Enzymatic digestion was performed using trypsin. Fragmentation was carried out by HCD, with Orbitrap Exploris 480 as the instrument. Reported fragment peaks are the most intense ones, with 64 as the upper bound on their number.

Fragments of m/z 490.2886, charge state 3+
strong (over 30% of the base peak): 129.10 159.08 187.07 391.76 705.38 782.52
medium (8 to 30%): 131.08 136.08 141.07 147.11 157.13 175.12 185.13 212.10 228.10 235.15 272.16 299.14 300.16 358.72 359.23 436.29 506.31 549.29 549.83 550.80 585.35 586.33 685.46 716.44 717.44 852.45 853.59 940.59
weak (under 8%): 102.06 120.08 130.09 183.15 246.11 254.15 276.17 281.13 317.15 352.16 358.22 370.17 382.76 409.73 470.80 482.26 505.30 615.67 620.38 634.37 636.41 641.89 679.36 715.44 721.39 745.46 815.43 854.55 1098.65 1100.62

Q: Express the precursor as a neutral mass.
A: Take the m/z, subtract 1.00728, multiply what remains by 3, and you get 1467.844 Da.

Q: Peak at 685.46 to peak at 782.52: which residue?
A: gap=97.06; residue=proline (P); residue mass=97.05

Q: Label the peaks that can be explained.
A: {"y1": 147.11, "y6": 685.46, "y7": 782.52, "y7 2+": 391.76, "y9": 940.59, "y9 2+": 470.80, "y10 2+": 506.31, "y11": 1098.65, "y11 2+": 549.83, "y12 2+": 585.35, "y13 2+": 641.89, "b2": 187.07, "b3": 300.16, "y1-H2O": 129.10, "y1-NH3": 130.09, "y7-H2O 2+": 382.76, "a2": 159.08, "a3": 272.16, "internal AL-CO": 157.13, "internal AL": 185.13, "internal SAS-H2O": 228.10, "internal SAS": 246.11, "internal ASAS": 317.15, "internal PPIK": 436.29, "internal PPIKSI": 636.41}

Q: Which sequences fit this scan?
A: DALASASAPPIKSIK
Confidence in the match: 99%

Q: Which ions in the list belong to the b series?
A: b2 and b3.

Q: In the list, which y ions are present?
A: y1, y6, y7, y9, y10, y11, y12 and y13.

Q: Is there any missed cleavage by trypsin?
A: 1: after K12.